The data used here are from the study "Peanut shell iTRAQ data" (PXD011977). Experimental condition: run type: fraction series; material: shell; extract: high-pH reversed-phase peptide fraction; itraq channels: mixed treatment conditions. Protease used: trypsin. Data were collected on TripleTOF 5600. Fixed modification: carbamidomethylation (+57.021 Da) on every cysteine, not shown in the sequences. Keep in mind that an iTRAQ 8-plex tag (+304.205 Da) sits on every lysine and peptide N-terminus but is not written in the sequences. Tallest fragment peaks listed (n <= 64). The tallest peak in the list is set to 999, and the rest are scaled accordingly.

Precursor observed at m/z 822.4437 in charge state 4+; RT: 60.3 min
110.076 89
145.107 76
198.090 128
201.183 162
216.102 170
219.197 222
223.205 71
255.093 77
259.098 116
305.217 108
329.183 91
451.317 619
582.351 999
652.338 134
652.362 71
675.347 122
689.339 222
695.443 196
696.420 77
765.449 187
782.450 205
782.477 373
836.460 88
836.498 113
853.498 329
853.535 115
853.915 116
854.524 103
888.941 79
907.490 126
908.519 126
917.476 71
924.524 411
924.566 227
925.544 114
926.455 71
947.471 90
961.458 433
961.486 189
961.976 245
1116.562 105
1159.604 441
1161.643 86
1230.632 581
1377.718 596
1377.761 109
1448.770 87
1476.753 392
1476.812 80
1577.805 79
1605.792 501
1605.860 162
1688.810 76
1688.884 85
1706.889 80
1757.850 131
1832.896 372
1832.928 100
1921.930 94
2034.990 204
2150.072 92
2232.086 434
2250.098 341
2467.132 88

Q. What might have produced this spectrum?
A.
#1 FEALAAHDAFVETSGALNTIAASLMK [confident, 99%]

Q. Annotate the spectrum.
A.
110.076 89 unknown
145.107 76 unknown
198.090 128 unknown
201.183 162 unknown
216.102 170 unknown
219.197 222 unknown
223.205 71 unknown
255.093 77 unknown
259.098 116 unknown
305.217 108 unknown
329.183 91 int LNT
451.317 619 y1
582.351 999 y2
652.338 134 unknown
652.362 71 b3
675.347 122 unknown
689.339 222 unknown
695.443 196 y3
696.420 77 unknown
765.449 187 b4
782.450 205 y13-NH3++
782.477 373 y4
836.460 88 unknown
836.498 113 b5
853.498 329 y5
853.535 115 unknown
853.915 116 unknown
854.524 103 unknown
888.941 79 unknown
907.490 126 unknown
908.519 126 unknown
917.476 71 unknown
924.524 411 unknown
924.566 227 y6
925.544 114 unknown
926.455 71 unknown
947.471 90 unknown
961.458 433 unknown
961.486 189 b16++
961.976 245 unknown
1116.562 105 b19-H2O++
1159.604 441 b8
1161.643 86 unknown
1230.632 581 b9
1377.718 596 b10
1377.761 109 unknown
1448.770 87 unknown
1476.753 392 b11
1476.812 80 y12-NH3
1577.805 79 unknown
1605.792 501 b12
1605.860 162 unknown
1688.810 76 unknown
1688.884 85 b13-H2O
1706.889 80 b13
1757.850 131 unknown
1832.896 372 b15-H2O
1832.928 100 unknown
1921.930 94 b16
2034.990 204 unknown
2150.072 92 unknown
2232.086 434 b19-H2O
2250.098 341 b19
2467.132 88 unknown

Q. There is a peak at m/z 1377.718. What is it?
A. The m/z 1377.718 peak is b10, meaning the first 10 residues (FEALAAHDAF), charge 1+.